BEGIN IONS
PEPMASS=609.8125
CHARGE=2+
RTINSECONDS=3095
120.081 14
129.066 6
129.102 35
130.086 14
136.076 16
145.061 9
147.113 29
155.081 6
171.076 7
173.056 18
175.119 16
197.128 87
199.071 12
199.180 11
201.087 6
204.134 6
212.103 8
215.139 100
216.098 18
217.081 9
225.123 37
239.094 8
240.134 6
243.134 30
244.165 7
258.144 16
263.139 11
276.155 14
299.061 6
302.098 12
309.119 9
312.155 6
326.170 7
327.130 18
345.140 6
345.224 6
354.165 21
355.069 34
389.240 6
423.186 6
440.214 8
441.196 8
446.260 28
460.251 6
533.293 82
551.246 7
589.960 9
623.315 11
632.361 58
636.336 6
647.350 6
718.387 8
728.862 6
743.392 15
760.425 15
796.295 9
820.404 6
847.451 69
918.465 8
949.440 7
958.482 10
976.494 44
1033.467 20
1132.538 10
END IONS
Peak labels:
147.113 y1
276.155 y2
389.240 y3
446.260 y4
533.293 y5
632.361 y6
760.425 y7
847.451 y8
976.494 y9
243.134 b2
129.102 y1-18
130.086 y1-17
258.144 y2-18
743.392 y7-17
958.482 y9-18
225.123 b2-18
354.165 b3-18
441.196 b4-18
215.139 a2
145.061 int SG
199.071 int ES-18
216.098 int SQ
217.081 int ES
327.130 int ESQ-18
345.140 int ESQ
Sequence: ELESQVSGLEK, high, 99%
Formula: C51H87N13O21 | Monoisotopic mass: 1217.6139 Da | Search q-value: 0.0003 | Protein: Ribosome-binding protein 1 (RRBP1, Q9P2E9) | Location: 991-1001 | Protein's organism: Homo sapiens | Measured neutral mass: 1217.610 Da | Order taken from the database: E1-L2

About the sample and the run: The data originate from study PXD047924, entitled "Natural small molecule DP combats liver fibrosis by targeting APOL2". organism=Homo sapiens. Recorded for this sample: strain: LX-2; material: hepatic stellate cell lysate (in vitro labeling); comparison: 10 µM DP-PT probe versus 10 µM DP-PT probe plus 50 µM DP. Enzyme used for proteolysis: trypsin. Spectra from Q Exactive, fragmentation method HCD.